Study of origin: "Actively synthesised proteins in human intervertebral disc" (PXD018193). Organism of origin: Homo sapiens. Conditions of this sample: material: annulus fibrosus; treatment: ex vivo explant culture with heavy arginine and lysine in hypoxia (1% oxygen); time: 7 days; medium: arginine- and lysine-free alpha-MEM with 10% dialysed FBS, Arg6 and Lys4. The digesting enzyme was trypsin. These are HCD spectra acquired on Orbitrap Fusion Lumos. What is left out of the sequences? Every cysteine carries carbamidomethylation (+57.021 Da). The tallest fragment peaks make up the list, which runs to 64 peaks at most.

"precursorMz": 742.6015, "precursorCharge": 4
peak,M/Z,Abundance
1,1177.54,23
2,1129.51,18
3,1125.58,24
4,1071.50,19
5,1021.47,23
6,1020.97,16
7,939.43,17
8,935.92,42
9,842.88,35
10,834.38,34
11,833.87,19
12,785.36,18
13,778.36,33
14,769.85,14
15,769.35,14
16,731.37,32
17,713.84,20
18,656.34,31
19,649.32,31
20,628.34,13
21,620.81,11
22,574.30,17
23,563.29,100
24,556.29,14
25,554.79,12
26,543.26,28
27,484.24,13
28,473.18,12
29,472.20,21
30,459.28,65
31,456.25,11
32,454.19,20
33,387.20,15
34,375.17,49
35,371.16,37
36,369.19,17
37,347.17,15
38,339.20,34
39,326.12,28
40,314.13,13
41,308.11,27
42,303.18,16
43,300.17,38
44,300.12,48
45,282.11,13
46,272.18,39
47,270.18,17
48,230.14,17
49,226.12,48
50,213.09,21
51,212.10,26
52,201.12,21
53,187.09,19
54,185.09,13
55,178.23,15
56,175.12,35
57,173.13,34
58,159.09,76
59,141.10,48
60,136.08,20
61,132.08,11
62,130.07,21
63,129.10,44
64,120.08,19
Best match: LWSLNPDTGLWEEEGDFKFEN[Deamidated]QRR - 0.95
Intensity explained: 59% | Bond coverage: 15 of 23 | Species: Homo sapiens | Observed mass: 2966.377 Da | Order not shown by the fragments: L1-W2, L4-N5, P6-D7, G9-L10, F17-E20, Q22-R23
Assigned peaks:
immonium F 120.08
immonium W 159.09
SL-CO internal 173.13
y1 175.12
PD-CO internal 185.09
SL internal 201.12
NP internal 212.10
PD internal 213.09
y3²⁺ 230.14
a2 272.18
b2 300.17
PDT internal 314.13
b3-H2O 369.19
PDTG internal 371.16
b3 387.20
y3 459.28
PDTGL internal 484.24
y4-H2O 556.29
y8²⁺ 563.29
y4 574.30
y9²⁺ 620.81
y10²⁺ 649.32
y11²⁺ 713.84
y12-H2O²⁺ 769.35
y12-NH3²⁺ 769.85
y12²⁺ 778.36
y19³⁺ 785.36
y13-H2O²⁺ 833.87
y13-H2O²⁺ M+1 834.38
y13²⁺ 842.88
y14²⁺ 935.92
y16²⁺ 1020.97
y16²⁺ M+1 1021.47
y17²⁺ 1071.50
y8 1125.58
y19²⁺ 1177.54